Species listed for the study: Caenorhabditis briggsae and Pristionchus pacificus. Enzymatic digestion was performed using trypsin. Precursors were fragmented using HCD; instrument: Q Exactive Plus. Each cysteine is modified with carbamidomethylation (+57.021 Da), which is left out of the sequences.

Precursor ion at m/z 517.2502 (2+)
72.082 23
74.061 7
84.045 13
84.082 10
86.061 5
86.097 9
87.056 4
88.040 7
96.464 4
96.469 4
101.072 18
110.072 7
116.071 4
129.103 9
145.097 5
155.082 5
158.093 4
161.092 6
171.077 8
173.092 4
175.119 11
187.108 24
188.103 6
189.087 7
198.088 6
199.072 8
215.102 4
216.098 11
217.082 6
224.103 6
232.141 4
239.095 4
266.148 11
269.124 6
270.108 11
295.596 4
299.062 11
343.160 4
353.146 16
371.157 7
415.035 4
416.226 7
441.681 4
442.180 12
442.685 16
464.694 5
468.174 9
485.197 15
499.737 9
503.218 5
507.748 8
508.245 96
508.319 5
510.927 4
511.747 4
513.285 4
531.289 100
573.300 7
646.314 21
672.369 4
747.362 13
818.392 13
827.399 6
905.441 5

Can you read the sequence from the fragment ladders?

A neutral mass of 1032.486 Da follows from the precursor at m/z 517.2502 with charge 2+.

y series, read from the C-terminus, starting from water plus a proton (19.018):
y1 175.119: +156.101 = R
y2 232.141: +57.022 = G
y(n) 531.289: +299.148 = possibly L/I + W (order not shown)
y(n) 646.314: +115.025 = D
y(n) 747.362: +101.048 = T
y(n) 818.392: +71.030 = A
y(n) 905.441: +87.049 = S
Between the last y ion and the whole peptide (MH+): 128.05 = Q

So far the sequence reads QSATD<gap 299.148>GR, with masses in place of the unread parts.

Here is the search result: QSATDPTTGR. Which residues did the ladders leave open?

299.148 Da is PTT, whose residues add up to 299.148.
Its calculated mass is 1032.484 Da, and the precursor gives 1032.486.

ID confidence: 0.99
Assignments: y5 (531.29), p-H2O²⁺ (508.25), y6 (646.31), a1 (101.07), b5-H2O (485.20), y8 (818.39), y7 (747.36), Q-NH3 immonium (84.05), b2 (216.10), b3-NH3 (270.11), y1 (175.12), y5²⁺ (266.15), b2-NH3 (199.07), internal-TD-CO (189.09), T immonium (74.06), b4-NH3 (371.16), D immonium (88.04), y4-H2O (416.23), b3-H2O (269.12), a2 (188.10), b2-H2O (198.09), internal-TD (217.08), internal-AT-CO (145.10), y9 (905.44), internal-AT-H2O (155.08), y5-H2O (513.29), internal-AT (173.09), y2 (232.14), y1-NH3 (158.09)